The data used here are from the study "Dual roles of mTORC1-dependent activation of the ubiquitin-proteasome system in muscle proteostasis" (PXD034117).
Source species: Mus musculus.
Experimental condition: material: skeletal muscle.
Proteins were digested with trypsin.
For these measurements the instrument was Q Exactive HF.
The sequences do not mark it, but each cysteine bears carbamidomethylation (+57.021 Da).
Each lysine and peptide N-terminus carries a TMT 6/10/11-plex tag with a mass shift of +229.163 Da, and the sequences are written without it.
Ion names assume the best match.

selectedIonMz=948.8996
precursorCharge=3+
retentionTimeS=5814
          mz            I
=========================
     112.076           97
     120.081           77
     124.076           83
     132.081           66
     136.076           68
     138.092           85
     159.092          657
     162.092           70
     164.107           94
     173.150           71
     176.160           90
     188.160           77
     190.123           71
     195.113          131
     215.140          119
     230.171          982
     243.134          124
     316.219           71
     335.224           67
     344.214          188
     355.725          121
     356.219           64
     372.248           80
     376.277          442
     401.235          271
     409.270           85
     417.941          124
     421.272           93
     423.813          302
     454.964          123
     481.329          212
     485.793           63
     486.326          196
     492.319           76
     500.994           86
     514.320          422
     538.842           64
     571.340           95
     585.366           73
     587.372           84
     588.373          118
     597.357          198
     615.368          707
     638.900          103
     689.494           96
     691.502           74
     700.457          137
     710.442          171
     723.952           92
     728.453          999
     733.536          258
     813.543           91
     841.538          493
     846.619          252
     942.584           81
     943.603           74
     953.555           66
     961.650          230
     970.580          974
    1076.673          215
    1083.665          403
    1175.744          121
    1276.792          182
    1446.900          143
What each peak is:
imm(W)	159.092
int. LT	215.140
intact tag	230.171
int. IE	243.134
a1	316.219
b1	344.214
int. LIE	356.219
y1	376.277
b2	401.235
y3^2+	423.813
y4^2+	481.329
a3	486.326
b3	514.320
y5^2+	538.842
a4	587.372
y6^2+	588.373
b4-H2O	597.357
b4	615.368
y7^2+	638.900
a5	700.457
b5-H2O	710.442
y9^2+	723.952
b5	728.453
y2	733.536
a6	813.543
b6	841.538
y3	846.619
a7	942.584
b7-NH3	953.555
y4	961.650
b7	970.580
y5	1076.673
b8	1083.665
y6	1175.744
y7	1276.792
y9	1446.900
Matches: {"NGLTLIELWEGLTVDDIKK": "99%"}
Mods: only the fixed ones | Molecular formula: C122[13C]12H221N26[15N]3O37 | Calculated monoisotopic mass: 2843.6617 Da | Error: +5.4 ppm | Intensity explained: 81% | Bond coverage: 16 of 18 | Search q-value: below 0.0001 | Source protein: Succinyl-CoA:3-ketoacid coenzyme A transferase 1, mitochondrial (Oxct1, Q9D0K2) | Taxon: Mus musculus | Stretches of unproven order: W9-E10, G11-L12